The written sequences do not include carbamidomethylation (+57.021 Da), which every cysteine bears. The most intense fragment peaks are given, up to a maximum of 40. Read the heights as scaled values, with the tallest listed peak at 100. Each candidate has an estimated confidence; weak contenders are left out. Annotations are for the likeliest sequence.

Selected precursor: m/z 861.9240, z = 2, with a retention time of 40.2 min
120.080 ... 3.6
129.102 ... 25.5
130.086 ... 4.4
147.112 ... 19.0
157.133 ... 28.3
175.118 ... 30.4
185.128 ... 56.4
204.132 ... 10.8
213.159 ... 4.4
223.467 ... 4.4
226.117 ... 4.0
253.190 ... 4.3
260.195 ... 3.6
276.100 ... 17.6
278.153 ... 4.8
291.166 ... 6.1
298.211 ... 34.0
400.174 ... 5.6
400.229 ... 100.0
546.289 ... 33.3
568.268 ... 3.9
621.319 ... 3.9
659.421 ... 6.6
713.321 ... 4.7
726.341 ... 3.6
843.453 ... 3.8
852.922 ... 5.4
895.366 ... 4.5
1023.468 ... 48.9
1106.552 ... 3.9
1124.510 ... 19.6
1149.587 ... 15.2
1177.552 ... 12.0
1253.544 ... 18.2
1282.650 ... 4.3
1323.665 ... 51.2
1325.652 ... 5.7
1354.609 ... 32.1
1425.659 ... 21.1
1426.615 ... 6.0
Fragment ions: 147.112 y1+ +K | 204.132 y2+ +G | 291.166 y3+ +S | 546.289 y6+ +PGT | 1023.468 y11+ | 1124.510 y12+ +T | 1253.544 y13+ +E | 1354.609 y14+ +T | 1425.659 y15+ +A | 713.321 y15++ | 185.128 b2+ +AL | 298.211 b3+ +L | 1106.552 b11+ | 1177.552 b12+ +A | 129.102 y1-H2O+ | 130.086 y1-NH3+ | 157.133 a2+ | 852.922 prec-H2O++ | 226.117 int. APG
ID: ALLATETPEASAPGTSGK with a sodium ion in place of a proton (+21.982 Da); the site is not settled, good, 90%
Protein's organism: Mus musculus; Precursor neutral mass: 1721.833 Da

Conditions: This sample is of Mus musculus origin. Recorded for this sample: material: male germ cells; fraction: fraction 1. The protease used was trypsin. The spectra come from Q Exactive HF, and fragmentation was by HCD.